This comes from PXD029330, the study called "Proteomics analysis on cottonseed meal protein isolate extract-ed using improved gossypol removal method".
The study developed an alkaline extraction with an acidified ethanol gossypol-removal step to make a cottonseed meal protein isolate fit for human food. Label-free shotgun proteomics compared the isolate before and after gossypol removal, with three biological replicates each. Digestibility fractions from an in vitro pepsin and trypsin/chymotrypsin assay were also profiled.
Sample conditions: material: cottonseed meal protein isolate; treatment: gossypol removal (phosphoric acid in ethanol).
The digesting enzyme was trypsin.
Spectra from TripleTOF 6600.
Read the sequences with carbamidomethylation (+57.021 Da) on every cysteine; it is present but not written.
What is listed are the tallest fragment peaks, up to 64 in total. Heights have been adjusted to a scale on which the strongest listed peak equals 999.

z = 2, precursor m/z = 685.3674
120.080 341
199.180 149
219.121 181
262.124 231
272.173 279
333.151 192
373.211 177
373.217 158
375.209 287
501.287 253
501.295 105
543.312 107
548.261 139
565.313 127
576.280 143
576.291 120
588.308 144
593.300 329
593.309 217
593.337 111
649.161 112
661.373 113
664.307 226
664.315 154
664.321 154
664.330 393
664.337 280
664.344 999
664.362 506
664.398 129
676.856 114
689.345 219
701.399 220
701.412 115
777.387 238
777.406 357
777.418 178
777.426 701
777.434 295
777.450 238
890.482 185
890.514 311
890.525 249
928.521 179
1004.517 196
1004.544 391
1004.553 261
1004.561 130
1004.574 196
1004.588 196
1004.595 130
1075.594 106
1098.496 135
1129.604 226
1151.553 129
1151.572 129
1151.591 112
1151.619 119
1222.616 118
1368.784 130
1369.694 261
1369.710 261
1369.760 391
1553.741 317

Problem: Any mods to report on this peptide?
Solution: None.

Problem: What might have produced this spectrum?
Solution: FAFNLLYQTPR
Confidence: very strong, 99%
Competing matches: none in contention

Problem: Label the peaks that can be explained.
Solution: {"y_2 +PR": 272.173, "y_3 +T": 373.217, "y_4 +Q": 501.287, "y_5 +Y": 664.344, "y_6 +L": 777.426, "y_7 +L": 890.514, "y_8 +N": 1004.553, "y_9 +F": 1151.619, "b_5": 593.309, "b_5-NH3": 576.280, "a_5": 565.313, "parent-NH3++": 676.856, "immonium F": 120.080}

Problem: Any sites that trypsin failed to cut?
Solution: It has none.

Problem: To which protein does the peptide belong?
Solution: Vicilin C72 precursor (LOC107928551, A0ABM2BIK4), residues 384 to 394 (not unique: other genes encoding it, 1).